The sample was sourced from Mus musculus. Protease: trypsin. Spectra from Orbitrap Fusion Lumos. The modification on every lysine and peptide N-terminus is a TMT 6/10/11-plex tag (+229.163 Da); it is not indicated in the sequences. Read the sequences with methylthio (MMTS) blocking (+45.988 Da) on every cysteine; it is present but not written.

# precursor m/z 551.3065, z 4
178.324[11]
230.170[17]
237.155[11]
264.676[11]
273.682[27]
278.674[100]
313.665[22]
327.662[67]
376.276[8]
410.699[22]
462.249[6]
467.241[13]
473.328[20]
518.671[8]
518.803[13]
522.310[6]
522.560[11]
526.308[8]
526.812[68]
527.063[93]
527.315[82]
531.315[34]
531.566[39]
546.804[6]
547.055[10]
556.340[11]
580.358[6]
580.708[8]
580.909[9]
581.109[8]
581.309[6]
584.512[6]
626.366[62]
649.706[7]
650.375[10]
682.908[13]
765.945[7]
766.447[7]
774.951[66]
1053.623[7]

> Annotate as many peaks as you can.
| m/z | ion |
|---|---|
| 376.276 | y1 +K |
| 473.328 | y2 +P |
| 1053.623 | y7 |
| 527.315 | y7^2+ |
| 626.366 | y9^2+ +PT |
| 682.908 | y10^2+ +L |
| 774.951 | y12^2+ +PS |
| 237.155 | b2^2+ +SR |
| 327.662 | b3^2+ +T(ph) |
| 518.803 | y7-NH3^2+ |
| 765.945 | y12-H2O^2+ |
| 556.340 | b3-H3PO4 |
| 278.674 | b3-H3PO4^2+ |
| 410.699 | b5-H2O^2+ |
| 467.241 | b6-H2O^2+ |
| 526.308 | b8-H3PO4^2+ |
| 526.812 | precursor-H3PO4^4+ |
| 546.804 | precursor-H2O^4+ |
| 547.055 | precursor-NH3^4+ |
| 230.170 | cleaved tag |
| 527.063 | precursor-H3PO4^4+ iso1 |
| 766.447 | y12-H2O^2+ iso1 |

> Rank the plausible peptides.
SRT(ph)PSLPTPPTREPK
Certainty: 98%

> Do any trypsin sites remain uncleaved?
The missed-cleavage count is 2, with no cut after R2 and R12.

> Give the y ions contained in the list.
y1, y2, y7, y9, y10 and y12.